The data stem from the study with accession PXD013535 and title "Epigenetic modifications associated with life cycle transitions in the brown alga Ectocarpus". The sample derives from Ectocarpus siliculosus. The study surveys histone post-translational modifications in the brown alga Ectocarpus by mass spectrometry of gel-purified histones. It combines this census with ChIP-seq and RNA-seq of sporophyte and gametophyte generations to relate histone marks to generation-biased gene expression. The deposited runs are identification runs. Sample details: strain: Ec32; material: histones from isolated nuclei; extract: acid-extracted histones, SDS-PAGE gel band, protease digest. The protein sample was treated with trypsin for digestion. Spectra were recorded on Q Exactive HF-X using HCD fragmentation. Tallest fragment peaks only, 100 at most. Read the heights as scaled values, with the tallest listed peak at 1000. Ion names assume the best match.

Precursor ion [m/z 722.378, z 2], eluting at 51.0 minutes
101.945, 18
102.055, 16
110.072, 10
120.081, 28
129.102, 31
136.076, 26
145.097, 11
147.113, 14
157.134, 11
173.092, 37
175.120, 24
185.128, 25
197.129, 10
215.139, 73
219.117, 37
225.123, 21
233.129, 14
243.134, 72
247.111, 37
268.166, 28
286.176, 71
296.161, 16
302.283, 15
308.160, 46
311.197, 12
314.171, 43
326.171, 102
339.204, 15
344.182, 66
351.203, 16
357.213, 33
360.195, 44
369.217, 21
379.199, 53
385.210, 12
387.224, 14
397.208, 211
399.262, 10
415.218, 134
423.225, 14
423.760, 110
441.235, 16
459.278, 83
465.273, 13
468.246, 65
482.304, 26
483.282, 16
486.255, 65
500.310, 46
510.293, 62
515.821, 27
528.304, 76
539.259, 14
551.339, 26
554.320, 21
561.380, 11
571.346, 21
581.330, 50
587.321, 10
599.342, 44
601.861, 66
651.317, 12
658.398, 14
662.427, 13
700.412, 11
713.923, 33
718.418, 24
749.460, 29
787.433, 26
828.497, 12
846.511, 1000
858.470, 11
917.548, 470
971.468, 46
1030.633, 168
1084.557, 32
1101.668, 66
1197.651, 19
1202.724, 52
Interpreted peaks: nothing assigned
Best match: unidentified
Observed mass: 1442.741 Da